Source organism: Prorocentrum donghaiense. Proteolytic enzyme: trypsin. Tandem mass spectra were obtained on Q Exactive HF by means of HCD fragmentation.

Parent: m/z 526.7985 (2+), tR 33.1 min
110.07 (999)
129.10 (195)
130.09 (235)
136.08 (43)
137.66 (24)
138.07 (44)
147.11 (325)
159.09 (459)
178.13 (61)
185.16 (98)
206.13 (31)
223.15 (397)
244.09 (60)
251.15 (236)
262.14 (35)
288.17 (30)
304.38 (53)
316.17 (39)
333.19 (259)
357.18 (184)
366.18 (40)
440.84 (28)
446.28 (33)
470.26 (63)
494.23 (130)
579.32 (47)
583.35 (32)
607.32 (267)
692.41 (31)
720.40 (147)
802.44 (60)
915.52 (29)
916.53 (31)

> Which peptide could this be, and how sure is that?
  HIDQLLWK (0.99)

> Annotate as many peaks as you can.
147.11 y1, 333.19 y2, 446.28 y3, 802.44 y6, 915.52 y7, 251.15 b2, 366.18 b3, 494.23 b4, 607.32 b5, 720.40 b6, 129.10 y1-H2O, 130.09 y1-NH3, 316.17 y2-NH3, 223.15 a2, 579.32 a5, 692.41 a6, 244.09 DQ internal, 357.18 IDQ internal, 470.26 IDQL internal, 110.07 imm H, 159.09 imm W, 916.53 y7 M+1

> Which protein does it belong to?
PH domain-containing protein (PCOR1329_LOCUS55202, A0ABN9V6T8, Prorocentrum cordatum), residues 623 to 630.